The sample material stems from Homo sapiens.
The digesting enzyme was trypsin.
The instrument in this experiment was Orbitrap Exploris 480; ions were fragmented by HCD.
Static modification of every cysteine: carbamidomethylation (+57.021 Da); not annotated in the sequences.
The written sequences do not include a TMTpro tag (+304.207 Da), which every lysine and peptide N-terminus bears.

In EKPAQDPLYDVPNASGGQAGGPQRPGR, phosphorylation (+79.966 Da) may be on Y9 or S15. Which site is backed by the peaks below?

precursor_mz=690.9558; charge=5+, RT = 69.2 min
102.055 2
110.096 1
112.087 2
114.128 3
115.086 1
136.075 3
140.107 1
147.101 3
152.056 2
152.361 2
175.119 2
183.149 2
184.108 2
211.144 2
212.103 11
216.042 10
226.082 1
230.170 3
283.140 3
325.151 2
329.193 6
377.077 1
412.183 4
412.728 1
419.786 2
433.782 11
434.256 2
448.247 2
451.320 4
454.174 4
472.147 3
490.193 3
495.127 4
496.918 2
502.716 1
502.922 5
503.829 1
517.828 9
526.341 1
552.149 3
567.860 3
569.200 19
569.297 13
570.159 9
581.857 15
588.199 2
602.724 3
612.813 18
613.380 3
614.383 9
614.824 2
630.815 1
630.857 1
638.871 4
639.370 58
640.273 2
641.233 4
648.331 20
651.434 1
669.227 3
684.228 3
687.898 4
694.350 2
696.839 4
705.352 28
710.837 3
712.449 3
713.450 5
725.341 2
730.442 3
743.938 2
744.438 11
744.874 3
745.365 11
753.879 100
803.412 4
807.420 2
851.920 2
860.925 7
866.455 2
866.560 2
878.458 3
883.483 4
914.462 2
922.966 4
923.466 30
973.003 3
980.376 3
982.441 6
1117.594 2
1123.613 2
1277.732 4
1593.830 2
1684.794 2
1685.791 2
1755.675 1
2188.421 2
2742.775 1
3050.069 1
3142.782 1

The observation of y15^2 at 705.352, y16^2 at 753.879 and b10^2 at 923.466 is consistent with Y9 and inconsistent with S15. Site = Y9; peptide = EKPAQDPLY(+79.97)DVPNASGGQAGGPQRPGR.

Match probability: 99%
Fragment ions:
753.879	y16^2
639.370	b6^2
923.466	b10^2
705.352	y15^2
648.331	y14^2
569.200	internal DPLY(+79.97)
612.813	y13^2
581.857	b5^2
569.297	y12^2
433.782	b2^2
745.365	y16-NH3^2
744.438	b8^2
212.103	internal PN
216.042	imm Y(ph)
517.828	b4^2
860.925	y18^2
329.193	y3
982.441	y19^2
502.922	y16^3
803.412	y17^2
696.839	y15-NH3^2
454.174	internal PLY(+79.97)
1277.732	b6
687.898	b7^2
412.183	internal PAQD
136.075	imm Y
973.003	b11^2
744.874	y16-H2O^2
283.140	internal PNA
472.147	internal LY(+79.97)D
878.458	y9-NH3
175.119	y1
183.149	internal PL-CO
102.055	imm E
851.920	y18-H2O^2
184.108	internal PN-CO
914.462	b10-H2O^2
434.256	b1
725.341	y21^3
211.144	internal PL
448.247	y9^2
112.087	imm R-NH3
807.420	y8-NH3
866.560	b2
630.857	b6-NH3^2
412.728	y8^2